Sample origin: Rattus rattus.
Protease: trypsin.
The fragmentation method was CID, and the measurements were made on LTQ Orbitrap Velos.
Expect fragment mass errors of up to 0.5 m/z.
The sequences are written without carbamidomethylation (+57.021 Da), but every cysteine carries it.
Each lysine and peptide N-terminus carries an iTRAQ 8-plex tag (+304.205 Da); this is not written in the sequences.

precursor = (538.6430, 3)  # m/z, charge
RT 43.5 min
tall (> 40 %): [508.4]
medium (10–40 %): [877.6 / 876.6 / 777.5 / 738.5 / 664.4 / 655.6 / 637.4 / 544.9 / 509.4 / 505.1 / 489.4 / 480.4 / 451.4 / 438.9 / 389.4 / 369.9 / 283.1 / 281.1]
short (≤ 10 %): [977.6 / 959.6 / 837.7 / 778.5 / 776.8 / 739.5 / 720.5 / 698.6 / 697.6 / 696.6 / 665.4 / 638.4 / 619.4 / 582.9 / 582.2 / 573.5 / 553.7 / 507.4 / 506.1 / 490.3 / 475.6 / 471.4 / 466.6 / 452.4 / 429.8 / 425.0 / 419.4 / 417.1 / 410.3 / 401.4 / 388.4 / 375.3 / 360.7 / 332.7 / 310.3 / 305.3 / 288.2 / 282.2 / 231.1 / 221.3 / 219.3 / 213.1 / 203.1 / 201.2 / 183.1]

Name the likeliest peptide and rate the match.
TEEIVTEGK
Confidence: firm, 99%

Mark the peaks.
* 369.9 = y_4^2+
* 389.4 = b_4^2+
* 419.4 = y_5^2+
* 438.9 = b_5^2+
* 451.4 = y_1
* 452.4 = y_1 isotope
* 480.4 = b_6-18^2+
* 489.4 = b_6^2+
* 507.4 = a_2
* 508.4 = y_2
* 509.4 = y_2 isotope
* 544.9 = b_7-18^2+
* 619.4 = y_3-18
* 637.4 = y_3
* 638.4 = y_3 isotope
* 664.4 = b_3
* 665.4 = b_3 isotope
* 738.5 = y_4
* 739.5 = y_4 isotope
* 777.5 = b_4
* 778.5 = b_4 isotope
* 876.6 = b_5
* 877.6 = b_5 isotope
* 959.6 = b_6-18
* 977.6 = b_6